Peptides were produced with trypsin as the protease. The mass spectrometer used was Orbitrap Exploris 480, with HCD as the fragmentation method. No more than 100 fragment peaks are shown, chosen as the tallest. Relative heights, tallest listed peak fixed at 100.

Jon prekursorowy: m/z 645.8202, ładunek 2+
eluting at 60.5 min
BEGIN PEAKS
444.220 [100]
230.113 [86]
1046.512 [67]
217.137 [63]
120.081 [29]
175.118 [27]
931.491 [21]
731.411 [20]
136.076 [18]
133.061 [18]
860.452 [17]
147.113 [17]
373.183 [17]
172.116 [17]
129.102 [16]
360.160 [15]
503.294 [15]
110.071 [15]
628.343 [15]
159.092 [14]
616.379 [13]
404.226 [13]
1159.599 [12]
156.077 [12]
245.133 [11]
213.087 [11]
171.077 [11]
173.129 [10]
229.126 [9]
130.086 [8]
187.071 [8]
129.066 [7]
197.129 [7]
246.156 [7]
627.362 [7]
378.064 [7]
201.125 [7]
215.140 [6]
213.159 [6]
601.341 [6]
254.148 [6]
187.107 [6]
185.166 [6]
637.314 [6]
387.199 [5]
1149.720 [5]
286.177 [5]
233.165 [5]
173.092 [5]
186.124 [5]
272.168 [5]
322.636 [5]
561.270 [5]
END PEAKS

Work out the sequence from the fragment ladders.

Charge 2+ and m/z 645.8202 put the neutral mass of the precursor at 1289.626 Da.

The y-ion series, read from the C-terminus, with a start of 19.018 (water plus a proton):
y1 175.118: +156.100 = R
y2 246.156: +71.038 = A
y4 404.226: +158.070 = a gap (could be A + S, or G + T, in either order)
y5 503.294: +99.068 = V
y6 616.379: +113.085 = L/I
y7 731.411: +115.032 = D
y8 860.452: +129.041 = E
y9 931.491: +71.039 = A
y10 1046.512: +115.021 = D
y11 1159.599: +113.087 = L/I
Beyond the last y ion, up to the whole peptide (MH+): 131.03 = M

b series, reading in from the N-terminus, initial value a proton (1.007):
b2 245.133: +244.126 = a gap (could be F + P, or L/I + M, in either order)
b3 360.160: +115.027 = D

Combined: MLDAEDLV<158.070>AR. These steps give only the mass of each gap. I and L are not distinguished.

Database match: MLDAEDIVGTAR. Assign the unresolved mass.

158.070 = GT (calculated 158.069)
Its calculated mass is 1289.629 Da, and the precursor gives 1289.626.

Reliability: secure
Explained peaks: 175.118 -> y1+, 246.156 -> y2+, 404.226 -> y4+, 503.294 -> y5+, 616.379 -> y6+, 731.411 -> y7+, 860.452 -> y8+, 931.491 -> y9+, 1046.512 -> y10+, 1159.599 -> y11+, 245.133 -> b2+, 360.160 -> b3+, 387.199 -> y4-NH3+, 217.137 -> a2+, 637.314 -> parent-NH3++, 230.113 -> int GTA